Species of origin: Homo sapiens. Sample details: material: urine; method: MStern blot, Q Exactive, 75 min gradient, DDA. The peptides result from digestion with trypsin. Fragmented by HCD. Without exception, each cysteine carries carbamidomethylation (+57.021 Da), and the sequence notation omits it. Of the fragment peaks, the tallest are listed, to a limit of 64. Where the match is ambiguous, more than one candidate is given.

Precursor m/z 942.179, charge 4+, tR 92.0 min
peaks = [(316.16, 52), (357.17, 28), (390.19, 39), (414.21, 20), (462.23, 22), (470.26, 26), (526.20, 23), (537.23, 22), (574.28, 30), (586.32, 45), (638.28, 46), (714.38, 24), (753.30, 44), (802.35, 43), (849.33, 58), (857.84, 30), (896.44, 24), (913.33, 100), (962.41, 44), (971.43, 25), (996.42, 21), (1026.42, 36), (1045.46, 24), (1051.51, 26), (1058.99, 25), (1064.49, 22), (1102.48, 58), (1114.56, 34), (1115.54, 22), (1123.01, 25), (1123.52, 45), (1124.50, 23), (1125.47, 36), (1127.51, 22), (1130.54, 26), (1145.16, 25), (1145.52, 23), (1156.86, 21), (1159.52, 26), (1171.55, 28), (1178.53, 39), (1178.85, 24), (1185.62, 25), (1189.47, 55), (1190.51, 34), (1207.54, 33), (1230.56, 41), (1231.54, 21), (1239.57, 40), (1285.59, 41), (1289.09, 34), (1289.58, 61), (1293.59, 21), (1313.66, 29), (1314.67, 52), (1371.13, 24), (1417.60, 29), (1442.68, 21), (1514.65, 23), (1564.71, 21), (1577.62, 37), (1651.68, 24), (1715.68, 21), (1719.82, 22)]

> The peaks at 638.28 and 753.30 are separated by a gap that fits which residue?
Peak-to-peak difference 115.02; matches aspartate (D), residue mass 115.03.

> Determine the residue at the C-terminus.
Lysine [K].

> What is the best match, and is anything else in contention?
FSVQMFRFAGNYDLVYLHCEVYLCDTM(+15.99)NEK
Match confidence: confident, 99%
Close rivals: none in contention

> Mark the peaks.
y3 = 390.19 | y4 = 537.23 | y5 = 638.28 | y6 = 753.30 | y7 = 913.33 | y8 = 1026.42 | y9 = 1189.47 | y11 = 1417.60 | y12 = 1577.62 | y13 2+ = 857.84 | y16 2+ = 1045.46 | y18 2+ = 1159.52 | b4 = 462.23 | b7 = 896.44 | b9 = 1114.56 | b10 = 1171.55 | b11 = 1285.59 | b20 2+ = 1239.57 | b21 2+ = 1289.09 | b25 2+ = 1564.71 | y5-CH4SO = 574.28 | y8-CH4SO = 962.41 | y13-NH3 2+ = 849.33 | y18-CH4SO 2+ = 1127.51 | b3-H2O = 316.16 | b20-H2O 2+ = 1230.56 | internal-YLH = 414.21 | internal-HCEV = 526.20

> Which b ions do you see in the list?
b4, b7, b9, b10, b11, b20, b21 and b25.

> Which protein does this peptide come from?
Uromodulin (UMOD, P07911), residues 548 to 577.